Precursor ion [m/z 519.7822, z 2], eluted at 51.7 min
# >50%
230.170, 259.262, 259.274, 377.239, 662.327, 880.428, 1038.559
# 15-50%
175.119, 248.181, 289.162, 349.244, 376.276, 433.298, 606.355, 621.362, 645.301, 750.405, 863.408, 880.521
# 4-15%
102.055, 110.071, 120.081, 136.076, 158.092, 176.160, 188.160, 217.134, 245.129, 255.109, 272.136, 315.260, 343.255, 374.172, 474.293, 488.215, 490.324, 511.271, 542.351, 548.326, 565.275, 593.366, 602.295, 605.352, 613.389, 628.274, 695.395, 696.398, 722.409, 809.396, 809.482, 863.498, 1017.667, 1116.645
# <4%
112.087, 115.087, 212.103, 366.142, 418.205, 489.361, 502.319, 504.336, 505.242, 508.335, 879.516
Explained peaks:
175.119,y1 +R
418.205,y4 +GGE
565.275,y5 +F
343.255,b1 +[TMT6plex]-I
474.293,b2 +M
621.362,b3 +F
158.092,y1-NH3
315.260,a1
593.366,a3
511.271,precursor-NH3++
1038.559,precursor
102.055,immonium E
112.087,immonium R-NH3
120.081,immonium F
230.170,intact tag
Peptide call: [TMT6plex]-IMFGGER - 90%
Modified residues: a TMT 6/10/11-plex tag on the N-terminus
Precursor mass error: -3.1 ppm
Bond coverage: 4 of 6
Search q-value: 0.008
Species: Bacillus subtilis
Neutral mass: 1037.550 Da

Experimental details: Sample from Bacillus subtilis PY79. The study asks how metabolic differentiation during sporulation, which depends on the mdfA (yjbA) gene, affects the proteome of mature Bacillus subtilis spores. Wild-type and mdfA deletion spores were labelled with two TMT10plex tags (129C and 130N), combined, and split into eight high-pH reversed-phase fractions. The sample: strain: PY79; material: mature spores; extract: high pH reversed-phase peptide fraction; fraction: 5. The proteins had been digested by trypsin. Instrument used: Orbitrap Fusion.